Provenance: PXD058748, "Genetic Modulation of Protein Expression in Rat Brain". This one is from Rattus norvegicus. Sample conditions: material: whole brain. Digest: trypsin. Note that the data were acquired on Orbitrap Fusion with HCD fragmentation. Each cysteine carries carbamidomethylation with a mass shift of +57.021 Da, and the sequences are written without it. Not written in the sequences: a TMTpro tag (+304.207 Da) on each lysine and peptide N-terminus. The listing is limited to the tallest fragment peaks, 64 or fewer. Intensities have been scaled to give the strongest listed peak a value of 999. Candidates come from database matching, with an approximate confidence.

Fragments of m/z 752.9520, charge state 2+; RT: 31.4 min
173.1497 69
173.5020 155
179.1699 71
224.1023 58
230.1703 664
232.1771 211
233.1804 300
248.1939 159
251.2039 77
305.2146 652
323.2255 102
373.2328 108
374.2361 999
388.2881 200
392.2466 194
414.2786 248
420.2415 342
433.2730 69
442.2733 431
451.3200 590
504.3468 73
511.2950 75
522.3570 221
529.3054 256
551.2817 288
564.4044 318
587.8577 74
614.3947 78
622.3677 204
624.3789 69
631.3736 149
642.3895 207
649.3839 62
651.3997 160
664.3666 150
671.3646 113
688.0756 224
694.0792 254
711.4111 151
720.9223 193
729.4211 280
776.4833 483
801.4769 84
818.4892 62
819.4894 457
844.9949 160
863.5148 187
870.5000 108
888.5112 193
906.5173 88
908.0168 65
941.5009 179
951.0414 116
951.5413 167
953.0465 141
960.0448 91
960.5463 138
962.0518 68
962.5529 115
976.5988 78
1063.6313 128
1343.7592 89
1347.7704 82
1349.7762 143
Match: HSLSPDLK (very high)
PTMs: only the fixed ones
Formula: C55[13C]14H115N13[15N]4O19
Calculated monoisotopic mass: 1503.8906 Da
Precursor error: -0.8 ppm
Labelled peaks:
173.1497 69 ?
173.5020 155 ?
179.1699 71 ?
224.1023 58 ?
230.1703 664 ?
232.1771 211 ?
233.1804 300 ?
248.1939 159 ?
251.2039 77 ?
305.2146 652 whole tag
323.2255 102 ?
373.2328 108 ?
374.2361 999 ?
388.2881 200 ?
392.2466 194 ?
414.2786 248 a1
420.2415 342 ?
433.2730 69 ?
442.2733 431 b1
451.3200 590 y1
504.3468 73 ?
511.2950 75 b2-H2O
522.3570 221 ?
529.3054 256 b2
551.2817 288 ?
564.4044 318 y2
587.8577 74 ?
614.3947 78 a3
622.3677 204 ?
624.3789 69 b3-H2O
631.3736 149 ?
642.3895 207 b3
649.3839 62 ?
651.3997 160 ?
664.3666 150 ?
671.3646 113 ?
688.0756 224 ?
694.0792 254 ?
711.4111 151 b4-H2O
720.9223 193 ?
729.4211 280 b4
776.4833 483 y4
801.4769 84 ?
818.4892 62 ?
819.4894 457 ?
844.9949 160 ?
863.5148 187 y5
870.5000 108 ?
888.5112 193 ?
906.5173 88 ?
908.0168 65 ?
941.5009 179 b6
951.0414 116 ?
951.5413 167 ?
953.0465 141 ?
960.0448 91 ?
960.5463 138 ?
962.0518 68 ?
962.5529 115 ?
976.5988 78 y6
1063.6313 128 y7
1343.7592 89 ?
1347.7704 82 ?
1349.7762 143 ?